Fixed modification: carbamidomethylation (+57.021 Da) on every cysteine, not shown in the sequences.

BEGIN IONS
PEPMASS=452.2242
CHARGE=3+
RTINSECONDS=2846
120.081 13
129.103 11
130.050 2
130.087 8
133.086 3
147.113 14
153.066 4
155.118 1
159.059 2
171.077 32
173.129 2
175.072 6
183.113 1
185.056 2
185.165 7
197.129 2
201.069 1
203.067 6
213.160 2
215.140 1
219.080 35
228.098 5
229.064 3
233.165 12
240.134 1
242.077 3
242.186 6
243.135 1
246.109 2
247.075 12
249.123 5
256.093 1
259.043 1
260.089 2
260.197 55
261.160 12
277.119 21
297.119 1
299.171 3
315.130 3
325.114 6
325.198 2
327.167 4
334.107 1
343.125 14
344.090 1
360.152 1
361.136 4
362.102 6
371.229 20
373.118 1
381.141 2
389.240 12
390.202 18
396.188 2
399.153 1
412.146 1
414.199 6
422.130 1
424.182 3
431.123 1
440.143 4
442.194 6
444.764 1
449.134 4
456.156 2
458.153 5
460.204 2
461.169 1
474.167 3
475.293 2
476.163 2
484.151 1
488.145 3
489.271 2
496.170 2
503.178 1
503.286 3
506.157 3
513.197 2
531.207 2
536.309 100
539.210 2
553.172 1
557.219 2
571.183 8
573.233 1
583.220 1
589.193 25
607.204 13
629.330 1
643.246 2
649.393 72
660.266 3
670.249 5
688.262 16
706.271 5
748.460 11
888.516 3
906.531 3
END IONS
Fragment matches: 147.113 -> y1 | 260.197 -> y2 | 389.240 -> y3 | 536.309 -> y4 | 649.393 -> y5 | 325.198 -> y5(2+) | 748.460 -> y6 | 906.531 -> y8 | 247.075 -> b2 | 362.102 -> b3 | 449.134 -> b4 | 506.157 -> b5 | 607.204 -> b6 | 706.271 -> b7 | 129.103 -> y1-H2O | 130.087 -> y1-NH3 | 242.186 -> y2-H2O | 371.229 -> y3-H2O | 888.516 -> y8-H2O | 444.764 -> y8-H2O(2+) | 229.064 -> b2-H2O | 344.090 -> b3-H2O | 431.123 -> b4-H2O | 488.145 -> b5-H2O | 589.193 -> b6-H2O | 688.262 -> b7-H2O | 219.080 -> a2 | 334.107 -> a3 | 175.072 -> DS-CO internal | 185.056 -> DS-H2O internal | 185.165 -> VL-CO internal | 203.067 -> DS internal | 213.160 -> VL internal | 215.140 -> EI-CO internal | 228.098 -> SGT-H2O internal | 233.165 -> LF-CO internal | 242.077 -> DSG-H2O internal | 243.135 -> EI internal | 246.109 -> SGT internal | 249.123 -> FE-CO internal | 260.089 -> DSG internal | 261.160 -> LF internal | 277.119 -> FE internal | 361.136 -> DSGT internal | 390.202 -> LFE internal | 489.271 -> VLFE internal | 503.286 -> LFEI internal | 120.081 -> Imm-F
Peptide: DMDSGTVLFEIK
Match probability: 99%
Elemental formula: C59H95N13O21S | Protein's organism: Homo sapiens | Precursor neutral mass: 1353.651 Da | Order taken from the database: D1-M2

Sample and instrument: Origin (species): Homo sapiens. The protease used was trypsin. MS2 fragmentation method: HCD.